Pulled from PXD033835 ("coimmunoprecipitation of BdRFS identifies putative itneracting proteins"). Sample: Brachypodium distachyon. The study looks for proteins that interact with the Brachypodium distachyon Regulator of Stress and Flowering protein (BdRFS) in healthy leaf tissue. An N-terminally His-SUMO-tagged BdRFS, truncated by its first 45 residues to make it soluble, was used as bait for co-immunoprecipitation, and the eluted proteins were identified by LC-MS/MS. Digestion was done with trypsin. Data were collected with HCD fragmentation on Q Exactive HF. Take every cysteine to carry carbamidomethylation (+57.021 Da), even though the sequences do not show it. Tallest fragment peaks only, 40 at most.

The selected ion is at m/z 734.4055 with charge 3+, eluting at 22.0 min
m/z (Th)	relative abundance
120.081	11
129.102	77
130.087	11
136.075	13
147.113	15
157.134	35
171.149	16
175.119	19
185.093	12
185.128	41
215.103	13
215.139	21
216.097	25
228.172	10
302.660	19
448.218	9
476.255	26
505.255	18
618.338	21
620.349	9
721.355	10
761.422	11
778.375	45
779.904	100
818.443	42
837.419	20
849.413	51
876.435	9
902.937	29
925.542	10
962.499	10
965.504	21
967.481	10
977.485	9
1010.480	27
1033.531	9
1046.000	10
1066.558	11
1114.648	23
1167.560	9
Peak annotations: 147.11 y1 +K, 476.26 y4 +PTM, 721.36 y7 +GST, 778.38 y8 +G, 849.41 y9 +A, 962.50 y10 +I, 1033.53 y11 +A, 215.10 b2 +VD, 925.54 b8, 620.35 b11²⁺ +KDA, 129.10 y1-H2O, 130.09 y1-NH3
Sequence: VDVKLQELKDAIAGGSTPTMK
Match probability: 90%
Monoisotopic mass: 2200.1773 Da
Mass error: +7.9 ppm
Intensity explained: 32%
Backbone bonds with an ion: 9 of 20
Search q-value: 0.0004
Observed mass: 2200.195 Da